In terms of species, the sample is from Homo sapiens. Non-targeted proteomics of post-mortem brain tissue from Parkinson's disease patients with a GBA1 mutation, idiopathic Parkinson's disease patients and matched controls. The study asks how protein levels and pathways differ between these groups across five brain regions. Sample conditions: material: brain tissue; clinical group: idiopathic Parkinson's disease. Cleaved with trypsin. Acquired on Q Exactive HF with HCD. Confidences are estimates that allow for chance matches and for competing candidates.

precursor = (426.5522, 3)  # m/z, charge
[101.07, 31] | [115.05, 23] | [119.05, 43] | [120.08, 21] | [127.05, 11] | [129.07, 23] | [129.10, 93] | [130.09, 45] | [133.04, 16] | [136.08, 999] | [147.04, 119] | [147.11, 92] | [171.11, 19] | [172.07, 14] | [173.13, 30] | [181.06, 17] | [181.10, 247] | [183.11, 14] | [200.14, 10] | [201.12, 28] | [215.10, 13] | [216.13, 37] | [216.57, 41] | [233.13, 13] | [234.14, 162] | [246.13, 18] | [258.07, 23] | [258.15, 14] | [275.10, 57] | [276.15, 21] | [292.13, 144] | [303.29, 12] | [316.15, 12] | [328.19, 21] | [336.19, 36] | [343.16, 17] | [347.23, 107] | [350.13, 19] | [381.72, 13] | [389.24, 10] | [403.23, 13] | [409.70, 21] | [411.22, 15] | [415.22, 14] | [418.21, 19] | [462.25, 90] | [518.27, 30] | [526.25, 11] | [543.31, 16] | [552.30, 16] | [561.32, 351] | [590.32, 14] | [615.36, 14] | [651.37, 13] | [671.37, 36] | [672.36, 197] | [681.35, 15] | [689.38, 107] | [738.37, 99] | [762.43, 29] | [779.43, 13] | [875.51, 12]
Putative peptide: GGGAC(+57.02)LFNRPTK (90%)
Chemical formula: C54H88N18O16S; Precursor error: +0.1 ppm; Bond coverage: 7 of 11; Species: Homo sapiens; Order not shown by the fragments: N8-T11
Peak labels: {"115.05": "b2", "120.08": "immonium F", "129.10": "y1-H2O", "130.09": "y1-NH3", "133.04": "immonium C(cam)", "147.11": "y1", "172.07": "b3", "328.19": "y3-NH3", "381.72": "y6²⁺", "518.27": "y8²⁺", "615.36": "y5", "762.43": "y6", "875.51": "y7"}
Probably mixed in: YQVDLSK/2 at m/z 426.73, with y2 234.14, b2 292.13, y3 347.23, y4 462.25, y5 561.32, y6 689.38